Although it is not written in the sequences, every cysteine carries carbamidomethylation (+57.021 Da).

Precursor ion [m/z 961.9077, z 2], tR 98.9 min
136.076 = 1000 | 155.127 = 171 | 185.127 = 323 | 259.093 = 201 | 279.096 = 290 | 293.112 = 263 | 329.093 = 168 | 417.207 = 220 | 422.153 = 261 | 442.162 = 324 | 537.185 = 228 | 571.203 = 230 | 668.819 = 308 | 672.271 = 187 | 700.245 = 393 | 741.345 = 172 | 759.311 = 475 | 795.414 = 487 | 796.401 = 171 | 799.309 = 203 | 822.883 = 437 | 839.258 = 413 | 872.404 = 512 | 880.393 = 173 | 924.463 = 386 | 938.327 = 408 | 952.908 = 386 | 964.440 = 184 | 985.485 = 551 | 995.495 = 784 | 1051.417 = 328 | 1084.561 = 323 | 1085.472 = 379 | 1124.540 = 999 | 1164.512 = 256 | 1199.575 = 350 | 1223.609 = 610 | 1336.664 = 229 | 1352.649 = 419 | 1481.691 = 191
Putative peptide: YDYEEVEAEGANKM[+15.9949]MK
Probability correct: 45%
Competing matches: YDYEEVEAEGANKMM[+15.9949]K - 40%
The fragments leave the site open.
Protein match: Phosphoglucomutase-1 (PGM1, P36871)
Residues: 428-443
Precursor neutral mass: 1921.801 Da
Peaks accounted for (first sequence):
136.076 = 1000 <immonium Y> | 155.127 = 171 <unknown> | 185.127 = 323 <unknown> | 259.093 = 201 <unknown> | 279.096 = 290 <b2> | 293.112 = 263 <unknown> | 329.093 = 168 <unknown> | 417.207 = 220 <unknown> | 422.153 = 261 <YEE internal> | 442.162 = 324 <b3> | 537.185 = 228 <DYEE internal> | 571.203 = 230 <b4> | 668.819 = 308 <unknown> | 672.271 = 187 <unknown> | 700.245 = 393 <b5> | 741.345 = 172 <y13++> | 759.311 = 475 <unknown> | 795.414 = 487 <unknown> | 796.401 = 171 <unknown> | 799.309 = 203 <b6> | 822.883 = 437 <unknown> | 839.258 = 413 <unknown> | 872.404 = 512 <unknown> | 880.393 = 173 <y15++> | 924.463 = 386 <unknown> | 938.327 = 408 <unknown> | 952.908 = 386 <p-H2O++> | 964.440 = 184 <unknown> | 985.485 = 551 <unknown> | 995.495 = 784 <unknown> | 1051.417 = 328 <unknown> | 1084.561 = 323 <unknown> | 1085.472 = 379 <unknown> | 1124.540 = 999 <unknown> | 1164.512 = 256 <unknown> | 1199.575 = 350 <unknown> | 1223.609 = 610 <unknown> | 1336.664 = 229 <unknown> | 1352.649 = 419 <unknown> | 1481.691 = 191 <y13>

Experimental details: The sample is from Homo sapiens. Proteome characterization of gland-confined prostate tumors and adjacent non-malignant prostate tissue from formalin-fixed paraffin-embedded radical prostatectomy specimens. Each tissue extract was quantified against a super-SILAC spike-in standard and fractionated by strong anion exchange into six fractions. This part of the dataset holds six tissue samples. Protein cleavage by trypsin. Which fragmentation method? HCD.